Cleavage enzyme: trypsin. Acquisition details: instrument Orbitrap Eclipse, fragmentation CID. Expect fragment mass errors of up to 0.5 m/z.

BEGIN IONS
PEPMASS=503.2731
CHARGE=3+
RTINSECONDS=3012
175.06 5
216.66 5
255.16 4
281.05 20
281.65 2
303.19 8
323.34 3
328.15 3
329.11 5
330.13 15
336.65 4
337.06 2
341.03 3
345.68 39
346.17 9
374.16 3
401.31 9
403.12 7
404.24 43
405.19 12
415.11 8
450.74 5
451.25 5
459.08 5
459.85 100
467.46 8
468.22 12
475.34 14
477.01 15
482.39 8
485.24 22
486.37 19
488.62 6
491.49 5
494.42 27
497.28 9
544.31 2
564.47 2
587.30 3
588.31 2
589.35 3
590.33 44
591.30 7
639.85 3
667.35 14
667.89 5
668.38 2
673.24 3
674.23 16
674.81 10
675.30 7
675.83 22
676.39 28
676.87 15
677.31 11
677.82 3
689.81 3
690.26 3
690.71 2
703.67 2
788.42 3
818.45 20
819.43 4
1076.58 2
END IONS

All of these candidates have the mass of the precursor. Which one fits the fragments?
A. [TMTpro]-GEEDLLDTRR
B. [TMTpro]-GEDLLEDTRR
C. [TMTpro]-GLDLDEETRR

[TMTpro]-GLDLDEETRR, listed as C. Count of matched b and y ions: 5 for A, 6 for B and 13 for C.

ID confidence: confident, 99%
Interpreted peaks:
* 175.06 = y(1)
* 216.66 = y(3)^2
* 281.05 = y(4)^2
* 690.26 = y(5)
* 345.68 = y(5)^2
* 403.12 = y(6)^2
* 459.85 = y(7)^2
* 475.34 = b(2)
* 590.33 = b(3)
* 818.45 = b(5)
* 1076.58 = b(7)
* 589.35 = b(8)^2
* 667.35 = b(9)^2
* 415.11 = y(3)-NH3
* 544.31 = y(4)-NH3
* 497.28 = precursor-H2O^3
* 591.30 = b(3)+i
* 819.43 = b(5)+i